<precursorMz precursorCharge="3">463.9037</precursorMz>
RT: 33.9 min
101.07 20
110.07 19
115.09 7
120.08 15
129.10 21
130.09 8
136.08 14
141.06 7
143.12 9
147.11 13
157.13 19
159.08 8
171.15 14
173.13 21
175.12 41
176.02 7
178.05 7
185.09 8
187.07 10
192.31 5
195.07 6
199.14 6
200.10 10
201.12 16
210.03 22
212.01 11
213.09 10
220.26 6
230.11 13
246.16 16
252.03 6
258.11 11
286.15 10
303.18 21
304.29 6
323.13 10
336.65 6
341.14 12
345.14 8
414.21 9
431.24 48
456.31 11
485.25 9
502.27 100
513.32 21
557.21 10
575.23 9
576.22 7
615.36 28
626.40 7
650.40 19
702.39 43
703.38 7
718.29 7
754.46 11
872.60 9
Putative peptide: ETQESLSLAQQR
Match probability: 0.99
Monoisotopic mass: 1388.6896 Da
Share of listed intensity explained: 54%
Explained peaks: immonium Q at 101.07; internal SL-CO at 173.13; y1 at 175.12; internal AQ at 200.10; internal SL at 201.12; b2-H2O at 213.09; internal TQ at 230.11; internal QE at 258.11; y2-NH3 at 286.15; y2 at 303.18; b3-H2O at 341.14; internal QES at 345.14; y3-NH3 at 414.21; y3 at 431.24; y4-NH3 at 485.25; y4 at 502.27; b5-H2O at 557.21; b5 at 575.23; y5 at 615.36; y6 at 702.39

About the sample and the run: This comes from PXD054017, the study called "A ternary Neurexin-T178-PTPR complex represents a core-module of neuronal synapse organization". The study's record names Mus musculus and Rattus norvegicus. enzyme=trypsin.